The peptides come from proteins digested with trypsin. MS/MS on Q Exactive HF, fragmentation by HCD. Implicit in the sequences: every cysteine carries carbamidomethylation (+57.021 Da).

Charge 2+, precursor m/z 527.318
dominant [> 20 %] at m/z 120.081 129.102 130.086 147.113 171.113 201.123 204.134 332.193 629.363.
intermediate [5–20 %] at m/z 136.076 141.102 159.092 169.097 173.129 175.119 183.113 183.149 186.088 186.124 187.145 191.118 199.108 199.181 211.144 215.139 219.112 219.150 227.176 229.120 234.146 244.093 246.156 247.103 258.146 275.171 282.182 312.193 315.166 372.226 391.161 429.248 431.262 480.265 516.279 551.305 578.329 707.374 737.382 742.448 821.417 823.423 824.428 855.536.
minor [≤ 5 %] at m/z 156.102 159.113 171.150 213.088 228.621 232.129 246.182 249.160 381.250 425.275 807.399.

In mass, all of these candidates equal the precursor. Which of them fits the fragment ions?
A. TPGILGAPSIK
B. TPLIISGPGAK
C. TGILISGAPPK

TPLIISGPGAK, candidate B.

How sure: secure, 99%
Ion assignments:
| m/z | ion |
|---|---|
| 129.10 | y1-H2O |
| 130.09 | y1-NH3 |
| 147.11 | y1 |
| 171.11 | a2 |
| 199.11 | b2 |
| 201.12 | y2-NH3 |
| 258.15 | y3-NH3 |
| 275.17 | y3 |
| 312.19 | b3 |
| 372.23 | y4 |
| 425.28 | b4 |
| 429.25 | y5 |
| 516.28 | y6 |
| 629.36 | y7 |
| 742.45 | y8 |
| 855.54 | y9 |